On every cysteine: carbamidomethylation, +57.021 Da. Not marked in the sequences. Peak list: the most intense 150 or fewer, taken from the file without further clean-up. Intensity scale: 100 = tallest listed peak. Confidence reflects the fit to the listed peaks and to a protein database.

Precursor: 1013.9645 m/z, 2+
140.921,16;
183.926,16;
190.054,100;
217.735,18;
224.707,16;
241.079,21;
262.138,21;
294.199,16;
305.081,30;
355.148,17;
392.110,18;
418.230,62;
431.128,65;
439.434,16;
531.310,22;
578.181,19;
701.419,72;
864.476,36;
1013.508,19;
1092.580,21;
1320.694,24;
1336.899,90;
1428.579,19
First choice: [Acetyl]-M[Oxidation]DSGEEDLDLYGLLGVDK
ID confidence: firm
Alternatives: none found
Modified residues: acetylation on the N-terminus and oxidation on M1
Formula: C86H135N19O35S
Calculated mass: 2025.9089 Da
Intensity explained: 68%
Bonds covered: 11 of 17
Source protein: Uncharacterized protein (BJF96_g1866, A0A2J8CY43)
Protein positions: 1-18
Observed mass: 2025.914 Da
Stretches of unproven order: G4-E5, D7-L8, D9-L10, G12-L13, G15-V16, D17-K18
Assigned peaks: 190.054 = b1 | 701.419 = y7 | 431.128 = b4-H2O | 418.230 = y4 | 864.476 = y8 | 305.081 = b2 | 1320.694 = y12 | 531.310 = y5 | 241.079 = b2-CH4SO | 262.138 = y2 | 1092.580 = y10 | 578.181 = b5 | 392.110 = b3

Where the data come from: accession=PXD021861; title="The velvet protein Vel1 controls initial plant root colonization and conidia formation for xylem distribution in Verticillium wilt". Sample organism: Verticillium dahliae JR2. Conditions of this sample: strain: JR2; material: mycelium; medium: potato dextrose medium; time: 72 h growth; extract: GFP-Trap affinity pull-down. The protease used was trypsin. Instrument: Q Exactive HF. Note that fragments of known charge are reported as if singly charged.